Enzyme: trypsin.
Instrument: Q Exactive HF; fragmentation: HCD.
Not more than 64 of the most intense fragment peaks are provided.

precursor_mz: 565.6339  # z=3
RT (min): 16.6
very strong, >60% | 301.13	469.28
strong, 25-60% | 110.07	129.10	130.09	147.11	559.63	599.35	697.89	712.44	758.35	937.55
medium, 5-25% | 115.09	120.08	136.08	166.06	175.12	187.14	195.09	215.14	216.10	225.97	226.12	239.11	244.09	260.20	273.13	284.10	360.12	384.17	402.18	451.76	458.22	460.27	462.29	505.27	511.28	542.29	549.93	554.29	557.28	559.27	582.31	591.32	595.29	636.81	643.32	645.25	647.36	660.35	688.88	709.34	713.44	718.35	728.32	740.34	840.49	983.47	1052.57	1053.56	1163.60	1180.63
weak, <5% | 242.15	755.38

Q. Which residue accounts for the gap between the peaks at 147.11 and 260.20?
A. Here the gap is 113.09, a match for leucine or isoleucine (L/I) with its residue mass of 113.08.

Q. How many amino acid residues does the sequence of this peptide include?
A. The peptide is 14 residues long.

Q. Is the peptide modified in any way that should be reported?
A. The answer is no.

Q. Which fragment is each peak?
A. 147.11 -> y1+ +K, 260.20 -> y2+ +L, 462.29 -> y4+ +TT, 599.35 -> y5+ +H, 712.44 -> y6+ +L, 840.49 -> y7+ +Q, 937.55 -> y8+ +P, 469.28 -> y8++, 1052.57 -> y9+ +D, 1180.63 -> y10+ +Q, 647.36 -> y11++ +L, 697.89 -> y12++ +T, 511.28 -> y13+++ +H, 301.13 -> b2+ +YH, 402.18 -> b3+ +T, 643.32 -> b5+ +LQ, 758.35 -> b6+ +D, 983.47 -> b8+ +PQ, 718.35 -> b12++, 129.10 -> y1-H2O+, 130.09 -> y1-NH3+, 460.27 -> y8-H2O++, 1163.60 -> y10-NH3+, 582.31 -> y10-NH3++, 688.88 -> y12-H2O++, 384.17 -> b3-H2O+, 740.34 -> b6-H2O+, 709.34 -> b12-H2O++, 273.13 -> a2+, 559.63 -> parent-H2O+++, 187.14 -> int. TL-CO, 215.14 -> int. TL, 216.10 -> int. QD-CO, 226.12 -> int. PQ, 239.11 -> int. HT, 242.15 -> int. LQ, 244.09 -> int. QD, 110.07 -> imm H, 136.08 -> imm Y

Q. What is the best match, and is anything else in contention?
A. YHTLQDPQLHTTLK (99%)